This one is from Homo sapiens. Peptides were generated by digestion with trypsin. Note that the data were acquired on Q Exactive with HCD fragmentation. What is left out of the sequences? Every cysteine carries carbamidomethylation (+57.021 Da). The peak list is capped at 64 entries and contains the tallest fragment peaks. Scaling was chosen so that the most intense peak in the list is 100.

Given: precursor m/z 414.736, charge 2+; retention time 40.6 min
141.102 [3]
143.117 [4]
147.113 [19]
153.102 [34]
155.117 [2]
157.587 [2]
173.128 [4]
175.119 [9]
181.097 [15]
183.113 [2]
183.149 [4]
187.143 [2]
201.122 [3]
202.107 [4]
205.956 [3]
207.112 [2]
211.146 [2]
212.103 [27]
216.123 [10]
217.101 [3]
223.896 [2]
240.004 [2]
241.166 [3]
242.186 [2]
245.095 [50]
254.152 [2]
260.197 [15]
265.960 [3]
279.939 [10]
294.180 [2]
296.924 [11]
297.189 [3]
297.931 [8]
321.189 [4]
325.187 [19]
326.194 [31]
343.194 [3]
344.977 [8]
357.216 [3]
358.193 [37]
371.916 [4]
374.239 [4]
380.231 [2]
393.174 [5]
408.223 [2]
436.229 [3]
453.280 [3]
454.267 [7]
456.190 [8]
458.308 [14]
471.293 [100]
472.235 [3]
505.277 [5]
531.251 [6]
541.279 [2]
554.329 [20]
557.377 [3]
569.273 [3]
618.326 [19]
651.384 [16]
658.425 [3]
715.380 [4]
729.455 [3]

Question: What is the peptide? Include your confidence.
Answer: {"LPM(+15.99)PNLK": "99%"}

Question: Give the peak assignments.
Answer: y1 147.113; a2 183.149; b2 211.146; y2-H2O 242.186; y2 260.197; b3-CH4SO 294.180; internal PNL 325.187; y6-CH4SO++ 326.194; y3-NH3 357.216; y6++ 358.193; y3 374.239; y4-H2O 453.280; y4-NH3 454.267; internal PM(+15.99)PN 456.190; y4 471.293; b5-CH4SO 505.277; a5 541.279; y5-CH4SO 554.329; b5 569.273; y5 618.326; y6-CH4SO 651.384; y6 715.380

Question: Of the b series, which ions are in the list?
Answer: b2 and b5.

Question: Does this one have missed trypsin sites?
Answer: None were missed.

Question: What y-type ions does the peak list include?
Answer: y1, y2, y3, y4, y5 and y6.

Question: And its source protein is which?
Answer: Methanethiol oxidase (SELENBP1, Q13228), residues 63 to 69.